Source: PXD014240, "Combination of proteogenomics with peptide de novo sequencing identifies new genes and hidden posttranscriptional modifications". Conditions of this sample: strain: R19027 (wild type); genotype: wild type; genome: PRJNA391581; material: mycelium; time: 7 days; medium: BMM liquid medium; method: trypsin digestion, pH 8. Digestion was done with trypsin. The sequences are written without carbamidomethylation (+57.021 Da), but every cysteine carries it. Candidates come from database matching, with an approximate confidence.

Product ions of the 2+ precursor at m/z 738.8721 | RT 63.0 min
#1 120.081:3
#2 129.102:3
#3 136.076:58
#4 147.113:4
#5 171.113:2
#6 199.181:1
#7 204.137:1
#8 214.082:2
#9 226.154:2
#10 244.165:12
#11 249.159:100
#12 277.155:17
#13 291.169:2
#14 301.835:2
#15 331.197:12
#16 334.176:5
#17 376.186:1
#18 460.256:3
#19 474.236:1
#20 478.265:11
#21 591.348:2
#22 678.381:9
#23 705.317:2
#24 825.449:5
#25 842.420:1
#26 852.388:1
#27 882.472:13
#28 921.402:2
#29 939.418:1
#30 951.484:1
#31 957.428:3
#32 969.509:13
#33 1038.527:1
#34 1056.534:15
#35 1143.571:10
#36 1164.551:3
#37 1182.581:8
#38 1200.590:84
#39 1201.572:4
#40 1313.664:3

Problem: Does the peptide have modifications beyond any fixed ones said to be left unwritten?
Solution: No.

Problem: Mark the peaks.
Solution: y1 +K 147.11 | y2 +P 244.17 | y3 +S 331.20 | y4 +F 478.27 | y5 +I 591.35 | y6 +S 678.38 | y7 +F 825.45 | y8 +G 882.47 | y9 +S 969.51 | y10 +S 1056.53 | y11 +S 1143.57 | y12 +G 1200.59 | y13 +I 1313.66 | b2 +YI 277.16 | b3 +G 334.18 | y1-18 129.10 | y2-18 226.15 | y4-18 460.26 | y9-18 951.48 | y10-18 1038.53 | y12-18 1182.58 | a2 249.16 | IG internal 171.11 | immonium F 120.08 | immonium Y 136.08

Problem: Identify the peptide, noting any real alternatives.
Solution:
1. YIGSSSGFSIFSPK | confident

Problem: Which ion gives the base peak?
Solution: The identity of the m/z 249.159 peak is a2: the first 2 residues (YI), charge 1+, minus CO.